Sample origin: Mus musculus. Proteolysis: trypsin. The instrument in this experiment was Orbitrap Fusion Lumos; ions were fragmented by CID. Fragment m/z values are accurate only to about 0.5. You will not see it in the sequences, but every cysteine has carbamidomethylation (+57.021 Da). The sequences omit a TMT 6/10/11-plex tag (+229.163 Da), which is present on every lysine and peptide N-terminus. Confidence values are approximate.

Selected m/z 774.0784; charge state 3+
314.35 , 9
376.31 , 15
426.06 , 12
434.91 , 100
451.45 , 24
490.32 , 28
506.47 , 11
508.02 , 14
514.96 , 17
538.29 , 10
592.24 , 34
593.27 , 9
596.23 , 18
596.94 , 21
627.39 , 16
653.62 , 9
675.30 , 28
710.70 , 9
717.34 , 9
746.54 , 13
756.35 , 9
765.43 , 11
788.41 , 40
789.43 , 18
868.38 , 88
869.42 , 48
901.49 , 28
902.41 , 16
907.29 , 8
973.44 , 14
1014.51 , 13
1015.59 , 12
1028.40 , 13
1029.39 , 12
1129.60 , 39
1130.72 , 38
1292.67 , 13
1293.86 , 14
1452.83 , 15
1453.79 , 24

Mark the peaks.
314.35 y3^2+, 376.31 y1, 434.91 y6^2+, 451.45 b6^2+, 490.32 y2, 508.02 b7^2+, 514.96 y7^2+, 592.24 b3, 593.27 b3 M+1, 596.23 y8^2+, 627.39 y3, 653.62 y9^2+ or y15-18^3+, 710.70 y10^2+, 788.41 b5, 789.43 b5 M+1, 868.38 y6, 869.42 y6 M+1, 901.49 b6, 902.41 b6 M+1, 973.44 b15^2+, 1014.51 b7, 1028.40 y7, 1129.60 b8, 1292.67 b9, 1452.83 b10

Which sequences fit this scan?
1. NTFPVLLDYCPGSHNK - 0.99

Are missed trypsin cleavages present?
No, none.

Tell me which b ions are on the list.
b3, b5, b6, b7, b8, b9, b10 and b15.

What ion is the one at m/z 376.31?
m/z 376.31 = y1; the last residue (K), charge 1+.

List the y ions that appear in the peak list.
y1, y2, y3, y6, y7, y8 and y10.